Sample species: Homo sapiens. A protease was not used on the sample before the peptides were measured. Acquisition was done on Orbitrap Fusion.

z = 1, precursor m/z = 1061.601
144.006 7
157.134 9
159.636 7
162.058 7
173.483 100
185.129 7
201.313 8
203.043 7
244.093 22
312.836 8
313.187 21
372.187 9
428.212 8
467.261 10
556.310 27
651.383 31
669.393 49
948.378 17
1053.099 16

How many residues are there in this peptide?
The peptide is 9 residues long.

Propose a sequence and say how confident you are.
AIQDKLFQV (almost certain)

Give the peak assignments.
{"185.129": "b2 +AI", "313.187": "b3 +Q", "428.212": "b4 +D", "556.310": "b5 +K", "669.393": "b6 +L", "651.383": "b6-H2O", "157.134": "a2", "244.093": "internal QD", "372.187": "internal QDK"}

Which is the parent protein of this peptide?
MICOS complex subunit MIC25 (CHCHD6, Q9BRQ6), residues 96 to 104.

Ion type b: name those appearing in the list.
b2, b3, b4, b5 and b6.

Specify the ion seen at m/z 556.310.
m/z 556.310 is b5: the first 5 residues (AIQDK), charge 1+.